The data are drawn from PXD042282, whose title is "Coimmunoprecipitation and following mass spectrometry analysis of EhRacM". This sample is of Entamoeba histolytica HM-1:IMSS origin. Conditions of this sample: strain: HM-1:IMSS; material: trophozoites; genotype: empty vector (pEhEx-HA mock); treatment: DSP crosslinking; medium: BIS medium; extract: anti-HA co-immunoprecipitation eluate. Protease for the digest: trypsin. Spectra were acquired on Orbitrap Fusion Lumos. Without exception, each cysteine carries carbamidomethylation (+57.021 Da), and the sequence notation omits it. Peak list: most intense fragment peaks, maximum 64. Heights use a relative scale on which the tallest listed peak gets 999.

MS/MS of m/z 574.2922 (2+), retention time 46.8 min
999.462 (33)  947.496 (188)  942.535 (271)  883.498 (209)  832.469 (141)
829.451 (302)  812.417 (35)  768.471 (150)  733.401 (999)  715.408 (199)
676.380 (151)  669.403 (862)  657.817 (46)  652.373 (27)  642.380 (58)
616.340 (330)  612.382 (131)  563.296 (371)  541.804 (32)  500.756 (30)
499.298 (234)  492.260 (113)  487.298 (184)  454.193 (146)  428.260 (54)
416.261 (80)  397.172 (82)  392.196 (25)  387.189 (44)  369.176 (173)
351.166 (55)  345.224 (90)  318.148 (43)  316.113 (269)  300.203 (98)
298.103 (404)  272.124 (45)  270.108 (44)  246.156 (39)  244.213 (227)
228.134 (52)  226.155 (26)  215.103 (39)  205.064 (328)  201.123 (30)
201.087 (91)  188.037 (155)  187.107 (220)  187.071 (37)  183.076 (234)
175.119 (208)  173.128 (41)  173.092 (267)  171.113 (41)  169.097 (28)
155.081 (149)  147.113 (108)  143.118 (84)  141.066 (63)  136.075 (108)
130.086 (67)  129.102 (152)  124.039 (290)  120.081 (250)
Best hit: EADVGLAM[Oxidation]GIR
Match confidence: firm, 99%
Theoretical neutral mass: 1146.5703 Da; Mass error: -0.4 ppm; Cleavages seen: 8 of 10; Protein: Calcium-transporting ATPase (EHI_030830, C4M1F1); Protein's organism: Entamoeba histolytica; Neutral mass: 1146.570 Da; Residues whose order the peaks leave open: E1-A2, G9-I10
Assignments: y7 at 733.401 | y7-CH4SO at 669.403 | b3-H2O at 298.103 | y5 at 563.296 | b3 at 316.113 | a2 at 173.092 | b2-H2O at 183.076 | y5-CH4SO at 499.298 | y9-CH4SO at 883.498 | y1 at 175.119 | y9 at 947.496 | y6 at 676.380 | y8-CH4SO at 768.471 | b5-H2O at 454.193 | y8 at 832.469 | y6-CH4SO at 612.382 | y4 at 492.260 | b2 at 201.087 | y3 at 345.224 | b4-H2O at 397.172 | y4-CH4SO at 428.260 | internal DVG at 272.124 | internal M[Oxidation]GI at 318.148